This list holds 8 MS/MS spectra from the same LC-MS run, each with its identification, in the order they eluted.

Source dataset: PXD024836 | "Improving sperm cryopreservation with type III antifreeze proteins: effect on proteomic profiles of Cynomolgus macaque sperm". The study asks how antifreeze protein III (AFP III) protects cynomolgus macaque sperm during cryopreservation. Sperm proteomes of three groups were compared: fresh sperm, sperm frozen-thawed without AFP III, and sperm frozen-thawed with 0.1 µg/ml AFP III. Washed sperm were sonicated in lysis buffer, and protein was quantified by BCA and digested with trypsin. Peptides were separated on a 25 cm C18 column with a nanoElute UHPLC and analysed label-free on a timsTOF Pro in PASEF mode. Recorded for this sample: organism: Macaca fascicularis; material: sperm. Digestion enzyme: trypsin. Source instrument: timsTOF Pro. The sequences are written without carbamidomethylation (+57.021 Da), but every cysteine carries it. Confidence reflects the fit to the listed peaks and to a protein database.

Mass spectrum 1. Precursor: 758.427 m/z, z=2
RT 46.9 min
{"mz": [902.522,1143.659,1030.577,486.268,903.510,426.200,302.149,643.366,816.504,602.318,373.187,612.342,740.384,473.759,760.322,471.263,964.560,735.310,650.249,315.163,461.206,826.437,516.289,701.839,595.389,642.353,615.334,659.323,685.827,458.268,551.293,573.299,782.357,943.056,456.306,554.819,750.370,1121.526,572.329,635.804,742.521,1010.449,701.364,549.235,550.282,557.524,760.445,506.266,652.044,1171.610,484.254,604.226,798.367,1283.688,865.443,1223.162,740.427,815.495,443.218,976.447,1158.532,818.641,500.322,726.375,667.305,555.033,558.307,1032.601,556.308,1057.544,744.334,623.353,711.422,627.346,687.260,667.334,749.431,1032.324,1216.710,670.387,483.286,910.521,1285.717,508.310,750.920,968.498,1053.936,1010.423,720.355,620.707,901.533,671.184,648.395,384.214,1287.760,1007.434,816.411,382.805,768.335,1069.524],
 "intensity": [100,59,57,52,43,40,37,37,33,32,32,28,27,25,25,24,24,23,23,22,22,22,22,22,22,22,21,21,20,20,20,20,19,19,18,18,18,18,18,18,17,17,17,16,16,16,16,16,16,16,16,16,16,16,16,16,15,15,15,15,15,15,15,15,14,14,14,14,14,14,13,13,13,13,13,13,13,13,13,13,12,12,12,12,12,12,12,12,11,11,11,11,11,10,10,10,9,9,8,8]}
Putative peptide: MVAALQSNIQLISK 90%
Annotated peaks: [(302.15, "b_3"), (315.16, "int(SNI)"), (373.19, "b_4"), (443.22, "int(LQSN)"), (486.27, "b_5"), (572.33, "y_10 2+"), (643.37, "y_12 2+"), (701.36, "b_7"), (749.43, "parent-H2O 2+"), (798.37, "b_8-NH3"), (815.50, "y_7"), (902.52, "y_8"), (1030.58, "y_9"), (1143.66, "y_10"), (1285.72, "y_12")]

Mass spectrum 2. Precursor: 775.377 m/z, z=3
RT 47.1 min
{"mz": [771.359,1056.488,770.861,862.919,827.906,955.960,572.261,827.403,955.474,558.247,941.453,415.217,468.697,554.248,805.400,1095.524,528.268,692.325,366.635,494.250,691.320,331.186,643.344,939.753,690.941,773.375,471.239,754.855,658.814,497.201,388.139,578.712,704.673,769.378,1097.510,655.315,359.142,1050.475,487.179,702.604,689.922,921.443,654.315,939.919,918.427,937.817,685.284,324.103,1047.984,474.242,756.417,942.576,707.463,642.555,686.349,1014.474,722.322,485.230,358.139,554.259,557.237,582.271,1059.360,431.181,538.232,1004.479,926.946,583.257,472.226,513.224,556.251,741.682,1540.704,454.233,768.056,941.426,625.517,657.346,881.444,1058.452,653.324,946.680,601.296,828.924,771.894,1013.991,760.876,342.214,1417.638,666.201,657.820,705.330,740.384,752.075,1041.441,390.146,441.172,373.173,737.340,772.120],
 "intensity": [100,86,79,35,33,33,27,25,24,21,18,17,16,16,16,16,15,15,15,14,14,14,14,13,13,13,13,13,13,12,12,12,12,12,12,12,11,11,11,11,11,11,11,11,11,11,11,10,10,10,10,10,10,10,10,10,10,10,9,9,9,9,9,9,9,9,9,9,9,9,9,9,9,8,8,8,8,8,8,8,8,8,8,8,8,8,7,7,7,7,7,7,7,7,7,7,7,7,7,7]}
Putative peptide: LVSDGQALPEMEIHLQTDAEK 99%
Annotated peaks: [(358.14, "int(PEM)"), (415.22, "b_4"), (454.23, "b_5-H2O"), (471.24, "y_8 2+"), (487.18, "int(PEME)"), (583.26, "b_6-NH3"), (653.32, "b_7-H2O"), (654.32, "b_7-NH3"), (657.82, "y_11 2+"), (691.32, "y_6"), (722.32, "y_12 2+"), (760.88, "b_14 2+"), (769.38, "parent-H2O 3+"), (770.86, "y_13 2+"), (771.36, "y_13 2+ 13C"), (827.40, "y_14 2+"), (827.91, "y_14 2+ 13C"), (862.92, "y_15 2+"), (881.44, "b_16 2+"), (918.43, "y_16-NH3 2+"), (926.95, "y_16 2+"), (941.45, "y_8"), (955.47, "y_17 2+"), (1004.48, "y_18-NH3 2+"), (1047.98, "y_19-NH3 2+"), (1056.49, "y_19 2+"), (1097.51, "y_20-NH3 2+"), (1540.70, "y_13")]

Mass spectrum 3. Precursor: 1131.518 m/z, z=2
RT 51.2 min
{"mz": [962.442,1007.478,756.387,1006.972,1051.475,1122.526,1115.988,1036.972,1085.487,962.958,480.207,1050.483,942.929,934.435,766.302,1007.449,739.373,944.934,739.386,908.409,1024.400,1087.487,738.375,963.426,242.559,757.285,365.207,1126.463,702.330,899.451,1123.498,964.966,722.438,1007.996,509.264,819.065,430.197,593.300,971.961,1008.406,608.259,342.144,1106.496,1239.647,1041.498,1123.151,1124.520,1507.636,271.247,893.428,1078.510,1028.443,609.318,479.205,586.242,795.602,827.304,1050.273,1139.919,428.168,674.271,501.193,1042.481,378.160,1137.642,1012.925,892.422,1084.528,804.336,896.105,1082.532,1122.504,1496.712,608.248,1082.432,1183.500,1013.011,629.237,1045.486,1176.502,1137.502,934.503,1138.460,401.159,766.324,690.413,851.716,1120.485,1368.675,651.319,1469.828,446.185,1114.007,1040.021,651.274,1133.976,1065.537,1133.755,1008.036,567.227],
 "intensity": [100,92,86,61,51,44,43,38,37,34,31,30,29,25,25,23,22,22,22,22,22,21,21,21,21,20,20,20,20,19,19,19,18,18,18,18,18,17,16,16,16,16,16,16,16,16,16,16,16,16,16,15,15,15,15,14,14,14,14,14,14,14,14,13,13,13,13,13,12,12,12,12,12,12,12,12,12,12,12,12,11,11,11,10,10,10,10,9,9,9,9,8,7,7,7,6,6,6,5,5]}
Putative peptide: EPLAPTFPTQGVEESAETGASSG 90%
Annotated peaks: [(378.16, "y_5"), (479.21, "y_6"), (608.25, "y_7"), (609.32, "b_6"), (738.38, "b_7-H2O"), (756.39, "b_7"), (766.32, "y_9"), (1024.40, "y_11"), (1082.53, "b_10"), (1122.50, "parent-H2O 2+"), (1122.53, "b_11-NH3"), (1496.71, "b_14")]

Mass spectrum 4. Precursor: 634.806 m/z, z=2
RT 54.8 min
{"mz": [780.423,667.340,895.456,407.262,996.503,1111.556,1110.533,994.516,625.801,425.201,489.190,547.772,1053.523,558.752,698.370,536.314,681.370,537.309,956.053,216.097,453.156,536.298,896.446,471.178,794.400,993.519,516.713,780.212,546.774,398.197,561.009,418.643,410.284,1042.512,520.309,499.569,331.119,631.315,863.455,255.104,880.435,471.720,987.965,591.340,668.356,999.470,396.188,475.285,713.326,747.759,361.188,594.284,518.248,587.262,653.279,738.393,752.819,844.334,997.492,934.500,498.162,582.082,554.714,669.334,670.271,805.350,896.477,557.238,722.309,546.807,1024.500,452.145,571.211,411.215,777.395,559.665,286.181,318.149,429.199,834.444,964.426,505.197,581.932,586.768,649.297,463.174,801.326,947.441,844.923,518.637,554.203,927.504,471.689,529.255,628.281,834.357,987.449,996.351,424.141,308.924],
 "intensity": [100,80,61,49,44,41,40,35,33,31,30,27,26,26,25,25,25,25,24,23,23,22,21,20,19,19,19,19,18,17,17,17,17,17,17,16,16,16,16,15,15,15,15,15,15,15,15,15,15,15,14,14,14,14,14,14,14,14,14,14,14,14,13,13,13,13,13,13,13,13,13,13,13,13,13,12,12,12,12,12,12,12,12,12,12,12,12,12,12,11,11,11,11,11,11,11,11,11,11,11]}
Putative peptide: GTGGTDLMEFLK 99%
Annotated peaks: [(216.10, "b_3"), (255.10, "b_4-H2O"), (407.26, "y_3"), (471.18, "b_6-H2O"), (489.19, "b_6"), (536.30, "y_4"), (546.77, "y_10-H2O 2+"), (625.80, "parent-H2O 2+"), (667.34, "y_5"), (780.42, "y_6"), (844.33, "b_9-H2O"), (895.46, "y_7"), (996.50, "y_8"), (1053.52, "y_9"), (1110.53, "y_10")]

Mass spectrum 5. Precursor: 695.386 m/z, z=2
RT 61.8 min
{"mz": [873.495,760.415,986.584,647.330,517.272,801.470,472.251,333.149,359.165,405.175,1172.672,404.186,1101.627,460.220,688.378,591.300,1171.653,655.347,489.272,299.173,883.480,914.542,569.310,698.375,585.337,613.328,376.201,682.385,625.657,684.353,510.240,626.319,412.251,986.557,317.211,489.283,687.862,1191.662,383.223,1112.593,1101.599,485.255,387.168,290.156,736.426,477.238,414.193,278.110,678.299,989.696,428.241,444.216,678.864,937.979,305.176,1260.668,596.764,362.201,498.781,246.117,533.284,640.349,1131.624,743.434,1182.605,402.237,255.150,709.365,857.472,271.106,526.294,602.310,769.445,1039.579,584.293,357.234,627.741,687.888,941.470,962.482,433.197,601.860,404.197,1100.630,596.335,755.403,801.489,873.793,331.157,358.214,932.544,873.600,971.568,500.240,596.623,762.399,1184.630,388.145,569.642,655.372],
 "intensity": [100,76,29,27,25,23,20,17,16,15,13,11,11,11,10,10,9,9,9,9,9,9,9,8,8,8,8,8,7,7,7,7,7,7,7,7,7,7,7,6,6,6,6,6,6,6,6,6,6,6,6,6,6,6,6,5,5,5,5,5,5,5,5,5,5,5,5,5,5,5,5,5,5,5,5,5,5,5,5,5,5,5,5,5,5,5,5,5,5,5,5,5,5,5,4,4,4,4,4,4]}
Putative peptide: AFANILLNDIASK 99%
Annotated peaks: [(305.18, "y_3"), (387.17, "b_4-NH3"), (404.20, "b_4"), (412.25, "int(ANIL)"), (414.19, "int(NDIA)"), (428.24, "y_8-H2O 2+"), (500.24, "b_5-NH3"), (517.27, "b_5"), (533.28, "y_5"), (613.33, "b_6-NH3"), (647.33, "y_6"), (743.43, "b_7"), (760.42, "y_7"), (857.47, "b_8"), (873.50, "y_8"), (986.58, "y_9"), (1100.63, "y_10"), (1171.65, "y_11")]

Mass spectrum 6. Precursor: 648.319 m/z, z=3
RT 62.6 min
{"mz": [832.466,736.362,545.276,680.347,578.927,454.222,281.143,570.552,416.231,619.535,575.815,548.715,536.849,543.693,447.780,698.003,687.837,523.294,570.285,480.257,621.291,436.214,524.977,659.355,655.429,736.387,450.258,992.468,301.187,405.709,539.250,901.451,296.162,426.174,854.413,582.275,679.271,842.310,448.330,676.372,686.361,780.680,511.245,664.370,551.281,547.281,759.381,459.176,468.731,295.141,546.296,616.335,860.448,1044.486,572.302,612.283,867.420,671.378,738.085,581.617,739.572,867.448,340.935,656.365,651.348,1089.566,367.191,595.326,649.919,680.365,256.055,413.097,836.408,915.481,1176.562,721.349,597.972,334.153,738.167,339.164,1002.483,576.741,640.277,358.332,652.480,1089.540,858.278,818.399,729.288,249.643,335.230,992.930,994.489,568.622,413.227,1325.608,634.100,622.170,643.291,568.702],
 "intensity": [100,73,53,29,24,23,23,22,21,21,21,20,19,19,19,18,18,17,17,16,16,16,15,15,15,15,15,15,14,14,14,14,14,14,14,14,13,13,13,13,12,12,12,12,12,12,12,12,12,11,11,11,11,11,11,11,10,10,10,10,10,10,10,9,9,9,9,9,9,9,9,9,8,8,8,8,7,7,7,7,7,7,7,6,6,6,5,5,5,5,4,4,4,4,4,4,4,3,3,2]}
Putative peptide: SSPSLPPTSPCPALAFWK 90%
Annotated peaks: [(426.17, "int(PCPA)"), (454.22, "b_5-H2O"), (480.26, "y_3"), (545.28, "y_9 2+"), (551.28, "b_6-H2O"), (664.37, "y_5"), (686.36, "int(PALAFW)"), (687.84, "y_12 2+"), (736.36, "y_13 2+"), (832.47, "y_7"), (836.41, "b_9-H2O"), (854.41, "b_9"), (1089.57, "y_9"), (1176.56, "y_10")]

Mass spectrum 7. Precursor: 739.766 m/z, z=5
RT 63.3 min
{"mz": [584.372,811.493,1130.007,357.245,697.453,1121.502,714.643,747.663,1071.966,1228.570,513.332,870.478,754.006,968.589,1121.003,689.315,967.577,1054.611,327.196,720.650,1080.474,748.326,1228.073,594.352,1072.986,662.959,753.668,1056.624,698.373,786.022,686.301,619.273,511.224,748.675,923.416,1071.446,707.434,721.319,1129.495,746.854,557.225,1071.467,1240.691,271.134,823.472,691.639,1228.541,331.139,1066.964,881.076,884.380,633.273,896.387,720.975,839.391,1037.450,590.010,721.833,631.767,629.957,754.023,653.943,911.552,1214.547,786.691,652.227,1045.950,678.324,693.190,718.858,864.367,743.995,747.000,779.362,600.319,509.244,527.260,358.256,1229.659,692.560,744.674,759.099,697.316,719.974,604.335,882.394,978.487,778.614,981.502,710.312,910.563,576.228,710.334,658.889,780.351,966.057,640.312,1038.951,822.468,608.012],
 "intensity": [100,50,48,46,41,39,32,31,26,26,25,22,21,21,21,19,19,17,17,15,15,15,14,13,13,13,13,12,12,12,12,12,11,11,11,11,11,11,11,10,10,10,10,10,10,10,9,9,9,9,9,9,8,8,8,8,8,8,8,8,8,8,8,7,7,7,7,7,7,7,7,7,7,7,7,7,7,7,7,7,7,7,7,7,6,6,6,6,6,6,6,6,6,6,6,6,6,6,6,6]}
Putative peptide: LGIHSESCHGWILGEHGDSSVPVWSGVNIAGVPLK 90%
Annotated peaks: [(331.14, "int(WSG)"), (357.25, "y_3"), (511.22, "b_9 2+"), (513.33, "y_5"), (584.37, "y_6"), (689.32, "b_12 2+"), (691.64, "b_19 3+"), (697.45, "y_7"), (720.65, "b_20 3+"), (753.67, "b_21 3+"), (754.01, "b_21 3+ 13C"), (786.02, "b_22 3+"), (811.49, "y_8"), (881.08, "b_24 3+"), (884.38, "b_8"), (910.56, "y_9"), (967.58, "y_10"), (1054.61, "y_11"), (1071.47, "b_20-H2O 2+"), (1080.47, "b_20 2+"), (1121.00, "b_21-H2O 2+"), (1121.50, "b_21-H2O 2+ 13C"), (1130.01, "b_21 2+"), (1228.07, "b_23 2+"), (1228.57, "b_23 2+ 13C"), (1240.69, "y_12")]

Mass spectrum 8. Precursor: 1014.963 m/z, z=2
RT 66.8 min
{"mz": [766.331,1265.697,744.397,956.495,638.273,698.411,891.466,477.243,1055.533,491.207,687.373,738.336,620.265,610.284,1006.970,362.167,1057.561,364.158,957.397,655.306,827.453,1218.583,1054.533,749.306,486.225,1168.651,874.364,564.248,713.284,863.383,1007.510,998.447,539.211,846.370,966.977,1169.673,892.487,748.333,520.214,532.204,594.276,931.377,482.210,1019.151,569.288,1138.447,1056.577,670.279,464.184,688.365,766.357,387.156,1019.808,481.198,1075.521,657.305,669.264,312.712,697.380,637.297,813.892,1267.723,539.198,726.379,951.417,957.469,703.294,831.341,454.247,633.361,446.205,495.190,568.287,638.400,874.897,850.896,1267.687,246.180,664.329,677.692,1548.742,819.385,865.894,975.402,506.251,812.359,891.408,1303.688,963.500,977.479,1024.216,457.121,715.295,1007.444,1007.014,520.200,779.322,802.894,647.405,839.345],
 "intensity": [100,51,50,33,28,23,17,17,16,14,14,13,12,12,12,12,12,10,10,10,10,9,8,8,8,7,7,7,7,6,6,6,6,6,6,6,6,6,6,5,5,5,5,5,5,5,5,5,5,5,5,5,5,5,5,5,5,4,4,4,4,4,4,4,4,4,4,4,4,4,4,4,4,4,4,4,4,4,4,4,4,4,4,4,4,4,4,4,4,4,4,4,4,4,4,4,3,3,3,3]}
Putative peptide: YVMSTETYYFGPLLCGK 90%
Annotated peaks: [(364.16, "y_3"), (477.24, "y_4"), (481.20, "b_4"), (564.25, "b_5-H2O"), (687.37, "y_6"), (744.40, "y_7"), (766.36, "y_13-NH3 2+"), (812.36, "b_7"), (874.90, "y_15-H2O 2+"), (891.47, "y_8"), (957.40, "b_8-H2O"), (975.40, "b_8"), (1054.53, "y_9"), (1138.45, "b_9"), (1548.74, "y_13")]